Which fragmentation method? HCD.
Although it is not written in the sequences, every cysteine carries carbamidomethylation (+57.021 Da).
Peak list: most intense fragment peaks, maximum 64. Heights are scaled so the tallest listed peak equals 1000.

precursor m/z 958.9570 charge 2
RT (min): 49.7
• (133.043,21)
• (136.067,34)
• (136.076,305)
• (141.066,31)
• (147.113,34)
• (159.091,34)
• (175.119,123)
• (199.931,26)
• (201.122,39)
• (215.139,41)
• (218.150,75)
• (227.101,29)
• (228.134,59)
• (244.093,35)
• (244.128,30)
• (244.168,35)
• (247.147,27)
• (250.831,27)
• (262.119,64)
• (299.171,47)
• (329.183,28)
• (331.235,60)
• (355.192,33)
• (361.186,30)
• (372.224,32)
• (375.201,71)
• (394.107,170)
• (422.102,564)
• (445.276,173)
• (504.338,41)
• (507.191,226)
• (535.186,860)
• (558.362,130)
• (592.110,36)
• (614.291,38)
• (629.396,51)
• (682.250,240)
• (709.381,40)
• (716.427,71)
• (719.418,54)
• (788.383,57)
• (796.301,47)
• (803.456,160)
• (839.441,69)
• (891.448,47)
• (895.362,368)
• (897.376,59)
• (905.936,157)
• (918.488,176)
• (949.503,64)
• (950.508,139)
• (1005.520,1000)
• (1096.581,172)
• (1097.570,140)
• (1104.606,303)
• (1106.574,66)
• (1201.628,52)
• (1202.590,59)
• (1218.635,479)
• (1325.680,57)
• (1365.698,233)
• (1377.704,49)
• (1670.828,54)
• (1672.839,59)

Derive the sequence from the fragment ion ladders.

The neutral mass calculated from the precursor m/z 958.9570 and charge 2+ is 1915.899 Da.

y fragments, read from the C-terminus, starting with one water and one proton (19.018):
y1 147.113: +128.095 = K
y2 218.150: +71.037 = A
y3 331.235: +113.085 = L/I
y4 445.276: +114.041 = N
y5 558.362: +113.086 = L/I
y6 629.396: +71.034 = A
y7 716.427: +87.031 = S
y8 803.456: +87.029 = S
y9 918.488: +115.032 = D
y10 1005.520: +87.032 = S
y11 1104.606: +99.086 = V
y12 1218.635: +114.029 = N
y13 1365.698: +147.063 = F
From the last y ion to the intact peptide (MH+): 551.21 = residues left unassigned

What the steps support is {551.21}FNVSDSSALNLAK; they leave the rest open. Any L could be I.

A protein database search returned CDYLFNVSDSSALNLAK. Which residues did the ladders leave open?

551.21: C(cam)DYL, 551.205 by calculation
The peptide's calculated mass is 1915.899 Da.

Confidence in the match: 99%
Peaks accounted for: 1005.520 (y10+), 1218.635 (y12+), 895.362 (b7-NH3+), 136.076 (immonium Y), 1104.606 (y11+), 1365.698 (y13+), 918.488 (y9+), 445.276 (y4+), 803.456 (y8+), 558.362 (y5+), 218.150 (y2+), 716.427 (y7+), 375.201 (int LFN), 262.119 (int FN), 331.235 (y3+), 228.134 (int LN), 629.396 (y6+), 796.301 (b6-NH3+), 299.171 (int ALN), 201.122 (y2-NH3+), 147.113 (y1+), 361.186 (int FNV), 133.043 (a1+)